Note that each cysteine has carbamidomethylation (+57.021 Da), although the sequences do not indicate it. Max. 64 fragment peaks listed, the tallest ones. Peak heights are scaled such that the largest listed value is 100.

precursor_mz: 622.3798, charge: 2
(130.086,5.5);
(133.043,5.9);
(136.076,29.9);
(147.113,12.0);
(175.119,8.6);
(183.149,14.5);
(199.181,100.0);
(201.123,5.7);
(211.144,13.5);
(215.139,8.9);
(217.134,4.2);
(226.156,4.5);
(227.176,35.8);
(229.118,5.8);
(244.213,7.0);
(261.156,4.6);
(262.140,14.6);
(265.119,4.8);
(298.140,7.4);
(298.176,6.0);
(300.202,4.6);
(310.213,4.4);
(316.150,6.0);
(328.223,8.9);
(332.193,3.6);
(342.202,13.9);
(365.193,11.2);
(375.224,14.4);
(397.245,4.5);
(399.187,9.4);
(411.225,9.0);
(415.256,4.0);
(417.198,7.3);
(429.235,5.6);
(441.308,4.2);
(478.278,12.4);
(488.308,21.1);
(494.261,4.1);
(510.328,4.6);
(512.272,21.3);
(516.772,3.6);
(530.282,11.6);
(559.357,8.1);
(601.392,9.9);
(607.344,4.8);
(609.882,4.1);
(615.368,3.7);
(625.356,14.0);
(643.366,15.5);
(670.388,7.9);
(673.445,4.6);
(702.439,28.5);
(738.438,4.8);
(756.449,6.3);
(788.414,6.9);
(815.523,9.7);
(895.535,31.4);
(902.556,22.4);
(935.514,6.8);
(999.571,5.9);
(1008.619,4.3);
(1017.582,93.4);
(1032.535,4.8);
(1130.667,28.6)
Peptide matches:
1. ILDSITLLIDK, almost certain
Modifications: none
Molecular formula: C57H102N12O18
Calculated monoisotopic mass: 1242.7435 Da
Mass error: +1.2 ppm
Matched intensity: 66%
Backbone bonds with an ion: 10 of 10
Neutral mass: 1242.745 Da
Identified fragments: 130.086 [y1-NH3], 147.113 [y1], 199.181 [a2], 201.123 [SI internal], 215.139 [IT internal], 227.176 [b2], 229.118 [LD internal], 262.140 [y2], 298.140 [LDS-H2O internal], 310.213 [ITL-H2O internal], 316.150 [LDS internal], 328.223 [ITL internal], 342.202 [b3], 375.224 [y3], 411.225 [b4-H2O], 415.256 [SITL internal], 417.198 [DSIT internal], 429.235 [b4], 441.308 [ITLL internal], 488.308 [y4], 601.392 [y5], 615.368 [a6], 625.356 [b6-H2O], 643.366 [b6], 702.439 [y6], 738.438 [b7-H2O], 756.449 [b7], 815.523 [y7], 902.556 [y8], 999.571 [y9-H2O], 1017.582 [y9], 1130.667 [y10]

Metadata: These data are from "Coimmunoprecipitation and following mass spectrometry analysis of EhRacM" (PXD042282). Source species: Entamoeba histolytica HM-1:IMSS. The study asks which proteins bind the Rho small GTPase EhRacM, a negative regulator of macropinocytosis in Entamoeba histolytica. HA-tagged EhRacM and an empty HA vector (mock) were expressed in trophozoites, crosslinked, and immunoprecipitated with anti-HA. Three independent co-IP pairs were analysed by shotgun proteomics. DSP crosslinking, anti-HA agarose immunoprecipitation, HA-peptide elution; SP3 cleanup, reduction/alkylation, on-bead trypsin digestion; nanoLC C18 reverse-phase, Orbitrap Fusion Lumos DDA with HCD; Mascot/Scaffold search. Sample conditions: strain: HM-1:IMSS; material: trophozoites; genotype: empty vector (pEhEx-HA mock); treatment: DSP crosslinking; medium: BIS medium; extract: anti-HA co-immunoprecipitation eluate. Protease used: trypsin. Spectra from Orbitrap Fusion Lumos.